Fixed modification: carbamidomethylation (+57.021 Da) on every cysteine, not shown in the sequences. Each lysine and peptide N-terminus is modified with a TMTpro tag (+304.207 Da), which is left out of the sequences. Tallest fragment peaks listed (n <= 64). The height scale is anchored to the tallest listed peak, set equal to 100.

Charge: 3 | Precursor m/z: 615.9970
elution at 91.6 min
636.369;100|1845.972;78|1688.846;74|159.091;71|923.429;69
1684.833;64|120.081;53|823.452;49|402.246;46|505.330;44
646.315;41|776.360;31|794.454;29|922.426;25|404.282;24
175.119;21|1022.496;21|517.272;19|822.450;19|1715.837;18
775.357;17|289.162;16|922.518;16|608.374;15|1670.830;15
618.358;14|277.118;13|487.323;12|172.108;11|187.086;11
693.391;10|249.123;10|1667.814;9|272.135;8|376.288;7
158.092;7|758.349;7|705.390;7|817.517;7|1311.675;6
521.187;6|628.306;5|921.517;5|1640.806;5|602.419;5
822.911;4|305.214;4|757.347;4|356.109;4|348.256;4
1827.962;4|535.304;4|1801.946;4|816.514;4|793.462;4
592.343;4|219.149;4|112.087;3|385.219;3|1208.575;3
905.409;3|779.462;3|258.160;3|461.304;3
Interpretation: no reliable match
Neutral mass: 1844.969 Da

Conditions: Sample from Rattus norvegicus. Recorded for this sample: material: hippocampus; time: aged (70 weeks old at start); tmt mix: ethanol gavage and water gavage rats; fraction: 17. Digestion protease: trypsin. Acquisition was done on Q Exactive HF.